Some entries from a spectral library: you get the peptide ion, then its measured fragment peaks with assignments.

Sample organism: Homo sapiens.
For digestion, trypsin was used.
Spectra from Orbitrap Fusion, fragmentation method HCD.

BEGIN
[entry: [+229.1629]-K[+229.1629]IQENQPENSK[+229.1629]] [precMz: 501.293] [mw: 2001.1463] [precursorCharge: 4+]
ProductMz	I(rel)	annotation
402.254	1.00
536.330	0.63	b5 2+
577.349	0.47	y3
479.309	0.40	b4 2+
414.787	0.39	b3 2+
350.759	0.36	b2 2+
473.330	0.35
600.358	0.35	b6 2+
230.169	0.34	tag ion
544.843	0.31
586.360	0.29
463.307	0.25	y2
465.313	0.23
376.275	0.20	y1
199.107	0.15	internal-PE-CO
336.761	0.14
483.310	0.13
227.102	0.13	internal-PE
294.216	0.12	b1 2+
560.323	0.11	y3-NH3
591.846	0.11	b6-NH3 2+
301.206	0.11
522.333	0.11
706.390	0.09	y4
457.296	0.09
248.180	0.09
374.262	0.08
384.242	0.07
803.450	0.07	y5
226.257	0.07
535.830	0.07
673.892	0.07
688.380	0.06	y4-H2O
400.575	0.06
689.370	0.06	y4-NH3
671.354	0.06
226.081	0.06	internal-EN-H2O
572.393	0.06
527.819	0.06	b5-NH3 2+
429.299	0.06
358.229	0.06
209.091	0.05	internal-PE-H2O
400.790	0.05
786.420	0.05	y5-NH3
350.259	0.05
452.759	0.05
181.097	0.05
359.272	0.05
337.111	0.05
513.817	0.04
527.324	0.04	b5-H2O 2+
487.820	0.04
280.219	0.04
414.289	0.04
583.334	0.04
466.758	0.04
559.336	0.04	y3-H2O
226.290	0.04
330.268	0.04
393.216	0.03	y5-H2O 2+
496.304	0.03
430.295	0.03
414.851	0.03
244.093	0.03	internal-EN
END
Estimated confidence: high

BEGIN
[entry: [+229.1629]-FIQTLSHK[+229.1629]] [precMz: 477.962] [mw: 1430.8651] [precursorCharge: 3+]
ProductMz	I(rel)	annotation
376.275	1.00	y1
618.380	0.87	b3
600.364	0.74	y3
490.322	0.71	b2
257.170	0.66	y2 2+
230.169	0.61	tag ion
719.428	0.56	b4
377.233	0.54	b1
513.333	0.51	y2
226.271	0.34
507.346	0.21
701.421	0.20	b4-H2O
231.667	0.19
300.686	0.17	y3 2+
225.098	0.14	internal-SH
814.495	0.13	y5
351.211	0.13
675.409	0.12
832.509	0.12	b5
290.148	0.11
691.433	0.10	a4
713.437	0.10
590.388	0.10	a3
462.325	0.09	a2
349.241	0.08	a1
291.145	0.08
919.541	0.08	b6
309.693	0.08
167.081	0.07
187.143	0.07
197.102	0.07	internal-SH-CO
582.352	0.06	y3-H2O
714.454	0.06
188.157	0.06
291.682	0.06	y3-H2O 2+
151.511	0.05
377.288	0.05
230.193	0.05
360.217	0.05
225.147	0.05
181.005	0.05
803.919	0.05
175.117	0.04
133.041	0.04
END
Estimated confidence: high